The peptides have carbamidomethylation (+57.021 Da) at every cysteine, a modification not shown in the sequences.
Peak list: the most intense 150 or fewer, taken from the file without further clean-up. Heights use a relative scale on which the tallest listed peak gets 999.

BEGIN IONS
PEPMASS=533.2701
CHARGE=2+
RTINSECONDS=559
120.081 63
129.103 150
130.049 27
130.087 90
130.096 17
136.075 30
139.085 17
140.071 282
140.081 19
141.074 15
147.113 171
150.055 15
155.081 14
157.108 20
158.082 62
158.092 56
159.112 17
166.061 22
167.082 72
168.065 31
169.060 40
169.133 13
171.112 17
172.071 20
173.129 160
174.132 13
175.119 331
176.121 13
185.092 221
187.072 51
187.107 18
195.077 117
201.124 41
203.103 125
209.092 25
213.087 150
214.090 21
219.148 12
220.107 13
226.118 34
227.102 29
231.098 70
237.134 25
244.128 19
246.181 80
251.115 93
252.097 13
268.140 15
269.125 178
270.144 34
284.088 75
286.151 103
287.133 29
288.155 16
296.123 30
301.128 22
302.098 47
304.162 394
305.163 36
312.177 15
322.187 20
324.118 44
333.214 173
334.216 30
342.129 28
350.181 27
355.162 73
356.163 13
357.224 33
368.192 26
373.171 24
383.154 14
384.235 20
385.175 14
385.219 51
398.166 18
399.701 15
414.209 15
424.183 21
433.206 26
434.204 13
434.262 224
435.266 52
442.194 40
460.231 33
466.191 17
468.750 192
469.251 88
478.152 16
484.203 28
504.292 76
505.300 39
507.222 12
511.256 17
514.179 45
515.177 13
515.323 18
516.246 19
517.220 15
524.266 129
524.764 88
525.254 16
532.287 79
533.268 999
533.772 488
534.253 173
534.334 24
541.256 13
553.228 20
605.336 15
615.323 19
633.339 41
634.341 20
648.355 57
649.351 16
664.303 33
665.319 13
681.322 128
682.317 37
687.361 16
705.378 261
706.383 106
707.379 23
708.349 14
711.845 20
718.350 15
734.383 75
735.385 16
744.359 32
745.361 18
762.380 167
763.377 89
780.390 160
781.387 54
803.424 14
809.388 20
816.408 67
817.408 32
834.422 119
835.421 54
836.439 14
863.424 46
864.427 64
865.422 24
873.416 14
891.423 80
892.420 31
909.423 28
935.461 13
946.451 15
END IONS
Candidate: ERVFTEER
Conf.: 99%
Alternative assignments: none
Error: +0.5 ppm
Intensity explained: 46%
Protein match: RAC-beta serine/threonine-protein kinase (AKT2, P31751)
Residues: 244-251
Taxon: Homo sapiens
Observed mass: 1064.526 Da
Residues the ladder does not order: F4-T5
Peak assignments: 533.268 = prec++, 533.772 = prec++ 13C, 304.162 = y2, 175.119 = y1, 468.750 = y7++, 269.125 = b2-NH3, 762.380 = b6, 780.390 = y6, 524.266 = prec-H2O++, 681.322 = y5, 286.151 = b2, 763.377 = b6 13C, 469.251 = y7++ 13C, 524.764 = prec-H2O++ 13C, 891.423 = b7, 504.292 = internal RVFT, 734.383 = a6, 120.081 = immonium F, 158.092 = y1-NH3, 781.387 = y6 13C, 385.219 = b3, 863.424 = a7, 633.339 = b5, 505.300 = internal RVFT 13C, 305.163 = y2 13C, 357.224 = a3, 460.231 = y7-NH3++, 892.420 = b7 13C, 287.133 = y2-NH3, 368.192 = b3-NH3, 433.206 = y3, 157.108 = y1-H2O, 634.341 = b5 13C, 516.246 = y4-H2O, 615.323 = b5-H2O, 735.385 = a6 13C, 268.140 = b2-H2O, 873.416 = b7-H2O, 176.121 = y1 13C

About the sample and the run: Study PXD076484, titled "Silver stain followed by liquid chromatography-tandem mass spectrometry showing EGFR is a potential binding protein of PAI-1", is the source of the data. Taxonomy: Homo sapiens. Experimental condition: strain: Panc-1; material: pancreatic ductal adenocarcinoma cells; treatment: pull-down with bait Flag-PAI-1; extract: anti-Flag immunoprecipitate. The sample was digested using trypsin. Measured on Q Exactive Plus (HCD).